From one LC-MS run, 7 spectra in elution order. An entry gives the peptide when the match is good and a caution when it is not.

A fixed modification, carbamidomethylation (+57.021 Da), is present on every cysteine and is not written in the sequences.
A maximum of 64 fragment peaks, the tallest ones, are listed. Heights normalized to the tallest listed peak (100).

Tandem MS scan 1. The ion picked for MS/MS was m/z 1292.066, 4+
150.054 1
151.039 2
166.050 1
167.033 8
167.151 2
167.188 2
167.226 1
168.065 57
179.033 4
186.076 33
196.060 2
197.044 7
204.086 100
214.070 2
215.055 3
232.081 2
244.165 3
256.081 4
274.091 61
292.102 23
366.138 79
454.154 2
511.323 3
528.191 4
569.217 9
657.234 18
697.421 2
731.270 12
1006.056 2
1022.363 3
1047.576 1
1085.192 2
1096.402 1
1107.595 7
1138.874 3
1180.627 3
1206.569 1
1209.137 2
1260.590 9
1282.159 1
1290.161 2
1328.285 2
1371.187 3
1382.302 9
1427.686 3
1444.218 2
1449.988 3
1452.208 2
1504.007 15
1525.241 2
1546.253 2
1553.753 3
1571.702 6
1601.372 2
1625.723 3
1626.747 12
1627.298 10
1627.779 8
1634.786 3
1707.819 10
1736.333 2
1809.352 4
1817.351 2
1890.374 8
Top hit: no confident match

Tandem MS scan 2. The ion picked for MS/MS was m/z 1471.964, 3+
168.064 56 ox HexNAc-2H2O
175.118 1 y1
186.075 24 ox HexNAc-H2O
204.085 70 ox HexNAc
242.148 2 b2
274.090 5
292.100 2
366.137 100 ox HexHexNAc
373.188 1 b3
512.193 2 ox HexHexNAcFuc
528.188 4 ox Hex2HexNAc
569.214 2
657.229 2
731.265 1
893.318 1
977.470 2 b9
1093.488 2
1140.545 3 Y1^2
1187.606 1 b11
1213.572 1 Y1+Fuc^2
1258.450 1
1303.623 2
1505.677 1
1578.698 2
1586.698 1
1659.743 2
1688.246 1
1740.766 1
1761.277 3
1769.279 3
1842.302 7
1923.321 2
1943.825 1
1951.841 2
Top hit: IQMLSFAGEPLPQNSSMAR, glycosylated (about 2337 Da of glycan, composition uncertain), probable

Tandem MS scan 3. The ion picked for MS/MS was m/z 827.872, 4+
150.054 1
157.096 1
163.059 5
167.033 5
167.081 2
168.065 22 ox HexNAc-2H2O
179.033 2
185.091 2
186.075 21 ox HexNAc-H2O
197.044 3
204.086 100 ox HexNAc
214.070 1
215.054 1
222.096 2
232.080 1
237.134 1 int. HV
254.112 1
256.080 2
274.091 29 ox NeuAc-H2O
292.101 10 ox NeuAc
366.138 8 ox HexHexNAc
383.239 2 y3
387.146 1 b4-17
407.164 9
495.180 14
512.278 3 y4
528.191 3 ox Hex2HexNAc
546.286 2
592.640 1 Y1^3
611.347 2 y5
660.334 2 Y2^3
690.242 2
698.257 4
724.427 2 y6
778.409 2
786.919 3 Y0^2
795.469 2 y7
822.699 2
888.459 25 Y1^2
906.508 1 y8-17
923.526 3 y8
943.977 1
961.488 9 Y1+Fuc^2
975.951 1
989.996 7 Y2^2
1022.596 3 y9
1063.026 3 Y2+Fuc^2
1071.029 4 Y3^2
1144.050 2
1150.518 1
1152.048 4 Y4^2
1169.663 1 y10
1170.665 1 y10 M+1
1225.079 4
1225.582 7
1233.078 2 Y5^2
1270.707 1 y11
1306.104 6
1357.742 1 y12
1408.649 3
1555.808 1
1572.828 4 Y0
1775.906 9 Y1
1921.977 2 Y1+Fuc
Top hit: TN[Glycan:HexNAc4Hex3Fuc1NeuAc1]STFVQALVEHVK, probable

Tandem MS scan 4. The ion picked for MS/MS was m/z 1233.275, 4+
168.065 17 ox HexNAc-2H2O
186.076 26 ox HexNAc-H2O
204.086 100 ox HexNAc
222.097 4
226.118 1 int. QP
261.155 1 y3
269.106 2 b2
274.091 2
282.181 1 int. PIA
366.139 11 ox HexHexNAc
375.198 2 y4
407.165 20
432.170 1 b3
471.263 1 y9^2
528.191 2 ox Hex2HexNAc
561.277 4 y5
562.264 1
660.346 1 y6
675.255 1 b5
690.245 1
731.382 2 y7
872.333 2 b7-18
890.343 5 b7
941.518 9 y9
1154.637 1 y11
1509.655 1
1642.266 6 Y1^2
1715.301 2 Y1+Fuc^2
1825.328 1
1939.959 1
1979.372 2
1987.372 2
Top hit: MHYDQSQPPYYN[Glycan:HexNAc2Hex8Fuc1]VTAMNVPIAVWNGGK picked at isotope +1, probable

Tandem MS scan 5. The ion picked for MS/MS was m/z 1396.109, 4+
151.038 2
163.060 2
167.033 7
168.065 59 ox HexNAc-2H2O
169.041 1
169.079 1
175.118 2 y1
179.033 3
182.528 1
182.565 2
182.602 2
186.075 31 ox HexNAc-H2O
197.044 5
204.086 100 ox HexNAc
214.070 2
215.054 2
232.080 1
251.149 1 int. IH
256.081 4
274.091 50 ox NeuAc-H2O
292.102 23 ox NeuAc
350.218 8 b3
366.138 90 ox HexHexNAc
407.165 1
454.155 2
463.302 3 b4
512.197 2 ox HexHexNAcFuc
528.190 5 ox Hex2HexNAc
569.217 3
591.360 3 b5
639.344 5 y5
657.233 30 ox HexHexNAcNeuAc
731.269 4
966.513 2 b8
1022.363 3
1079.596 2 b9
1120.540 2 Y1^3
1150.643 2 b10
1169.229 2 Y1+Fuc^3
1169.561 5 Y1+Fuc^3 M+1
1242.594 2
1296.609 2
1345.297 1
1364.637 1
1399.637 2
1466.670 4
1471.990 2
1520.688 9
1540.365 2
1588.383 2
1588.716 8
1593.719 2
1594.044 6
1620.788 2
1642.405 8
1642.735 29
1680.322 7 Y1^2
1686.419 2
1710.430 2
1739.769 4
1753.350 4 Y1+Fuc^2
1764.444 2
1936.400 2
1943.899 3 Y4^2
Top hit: VIHLQFNNIASITDDTFCKAN[Glycan:HexNAc5Hex6Fuc1NeuAc1]DTSYIR, probable

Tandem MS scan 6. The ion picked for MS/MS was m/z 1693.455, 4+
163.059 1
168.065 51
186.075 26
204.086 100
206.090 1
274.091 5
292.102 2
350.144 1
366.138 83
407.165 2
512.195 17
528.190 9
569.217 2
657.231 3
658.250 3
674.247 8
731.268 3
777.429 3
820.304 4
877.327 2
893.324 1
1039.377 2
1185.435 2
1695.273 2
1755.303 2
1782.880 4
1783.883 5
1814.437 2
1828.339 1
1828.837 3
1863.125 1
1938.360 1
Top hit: not identified

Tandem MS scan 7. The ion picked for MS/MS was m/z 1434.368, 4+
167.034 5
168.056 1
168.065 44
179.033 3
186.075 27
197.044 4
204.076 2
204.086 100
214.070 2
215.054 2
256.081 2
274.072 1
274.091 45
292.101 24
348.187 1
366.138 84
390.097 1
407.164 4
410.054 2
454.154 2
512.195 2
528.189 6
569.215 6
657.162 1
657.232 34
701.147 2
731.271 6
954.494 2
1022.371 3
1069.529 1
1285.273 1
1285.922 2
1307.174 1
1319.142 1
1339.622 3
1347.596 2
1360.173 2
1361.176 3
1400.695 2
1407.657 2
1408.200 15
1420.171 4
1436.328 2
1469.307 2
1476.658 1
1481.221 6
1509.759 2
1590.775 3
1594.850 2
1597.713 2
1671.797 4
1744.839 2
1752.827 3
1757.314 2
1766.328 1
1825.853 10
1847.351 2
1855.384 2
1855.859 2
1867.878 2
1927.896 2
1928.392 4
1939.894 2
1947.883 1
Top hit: unassigned

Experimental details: Proteins were subjected to digestion with trypsin. For these spectra the fragmentation method was HCD.